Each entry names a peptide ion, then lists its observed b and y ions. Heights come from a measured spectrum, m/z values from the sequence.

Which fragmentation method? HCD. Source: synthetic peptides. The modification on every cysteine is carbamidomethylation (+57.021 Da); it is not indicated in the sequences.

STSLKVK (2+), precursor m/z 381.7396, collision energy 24
147.113: 23.54 "y1"
189.087: 35.74 "b2"
246.181: 5.84 "y2"
276.119: 2.47 "b3"
287.700: 9.24 "y5^2+"
338.224: 19.31 "y6^2+"
374.276: 9.10 "y3"
487.360: 12.19 "y4"
574.392: 100.00 "y5"
616.366: 6.63 "b6"
675.440: 8.70 "y6"

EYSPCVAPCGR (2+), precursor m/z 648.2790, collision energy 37
175.119: 6.63 "y1"
232.140: 6.24 "y2"
280.634: 0.72 "y5^2+"
293.113: 12.41 "b2"
330.168: 0.42 "y6^2+"
380.145: 1.62 "b3"
392.171: 3.81 "y3"
410.184: 3.54 "y7^2+"
458.710: 24.77 "y8^2+"
489.224: 88.04 "y4"
502.226: 1.23 "y9^2+"
560.261: 100.00 "y5"
637.229: 0.21 "b5"
659.329: 71.09 "y6"
819.360: 54.98 "y7"
916.413: 66.41 "y8"
1003.445: 18.49 "y9"

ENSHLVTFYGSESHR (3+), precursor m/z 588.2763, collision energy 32
156.593: 0.54 "y2^2+"
175.119: 11.21 "y1"
200.109: 1.88 "y3^2+"
244.093: 2.23 "b2"
264.630: 1.27 "y4^2+"
291.138: 0.54 "b5^2+"
308.146: 7.66 "y5^2+"
312.178: 4.29 "y2"
331.125: 0.47 "b3"
336.657: 11.47 "y6^2+"
391.196: 1.48 "b7^2+"
399.210: 21.66 "y3"
418.188: 15.03 "y7^2+"
464.730: 0.76 "b8^2+"
468.184: 6.87 "b4"
491.723: 1.84 "y8^2+"
528.253: 13.95 "y4"
542.246: 2.32 "y9^2+"
574.772: 0.75 "b10^2+"
581.268: 14.27 "b5"
591.781: 0.62 "y10^2+"
615.284: 24.85 "y5"
648.323: 0.47 "y11^2+"
672.306: 100.00 "y6"
680.336: 12.78 "b6"
716.852: 1.50 "y12^2+"
760.368: 1.02 "y13^2+"
781.384: 15.41 "b7"
835.369: 37.28 "y7"
928.452: 12.70 "b8"
982.438: 7.54 "y8"
1083.485: 4.60 "y9"
1091.516: 0.76 "b9"
1148.537: 0.70 "b10"
1182.554: 1.49 "y10"
1295.638: 0.64 "y11"

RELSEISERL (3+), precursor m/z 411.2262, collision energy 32
132.102: 10.10 "y1"
286.151: 13.31 "b2"
288.203: 5.53 "y2"
399.235: 18.76 "b3"
417.246: 13.54 "y3"
486.267: 19.65 "b4"
504.278: 100.00 "y4"
615.310: 76.71 "b5"
617.362: 19.78 "y5"
728.394: 4.88 "b6"
746.404: 3.09 "y6"